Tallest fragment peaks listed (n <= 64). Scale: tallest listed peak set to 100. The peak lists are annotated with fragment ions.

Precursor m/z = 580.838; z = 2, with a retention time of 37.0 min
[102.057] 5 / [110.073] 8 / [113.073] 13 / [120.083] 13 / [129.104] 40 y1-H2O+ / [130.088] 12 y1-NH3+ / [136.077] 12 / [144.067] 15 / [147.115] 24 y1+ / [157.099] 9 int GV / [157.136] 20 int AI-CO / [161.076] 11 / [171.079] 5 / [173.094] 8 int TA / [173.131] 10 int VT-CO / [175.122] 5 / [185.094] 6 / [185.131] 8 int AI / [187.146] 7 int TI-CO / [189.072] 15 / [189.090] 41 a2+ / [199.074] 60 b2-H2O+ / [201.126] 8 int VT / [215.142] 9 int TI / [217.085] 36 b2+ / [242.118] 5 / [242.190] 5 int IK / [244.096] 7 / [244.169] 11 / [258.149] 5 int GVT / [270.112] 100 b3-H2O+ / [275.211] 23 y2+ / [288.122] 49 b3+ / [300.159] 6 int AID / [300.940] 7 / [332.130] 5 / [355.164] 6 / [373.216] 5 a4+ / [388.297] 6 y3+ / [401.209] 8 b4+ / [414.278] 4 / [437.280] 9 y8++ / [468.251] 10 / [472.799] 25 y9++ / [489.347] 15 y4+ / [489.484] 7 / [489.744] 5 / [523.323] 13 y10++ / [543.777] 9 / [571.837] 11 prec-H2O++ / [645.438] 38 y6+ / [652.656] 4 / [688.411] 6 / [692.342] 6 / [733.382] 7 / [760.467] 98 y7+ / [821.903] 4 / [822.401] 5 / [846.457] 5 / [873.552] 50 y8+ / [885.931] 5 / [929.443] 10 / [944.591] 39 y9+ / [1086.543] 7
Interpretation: DTAIDGVTIKK [0.99]
Modifications: none | Elemental formula: C50H89N13O18 | Intensity explained: 77% | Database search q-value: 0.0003 | Organism: Carnobacterium maltaromaticum | Measured neutral mass: 1159.661 Da

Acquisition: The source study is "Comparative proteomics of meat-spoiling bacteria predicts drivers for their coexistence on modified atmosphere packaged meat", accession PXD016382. Sample details: material: bacterial cells; medium: meat simulation medium; time: exponential growth phase. Proteins were proteolysed with trypsin. The peptide ions were fragmented by HCD; the mass spectrometer was Q Exactive HF-X.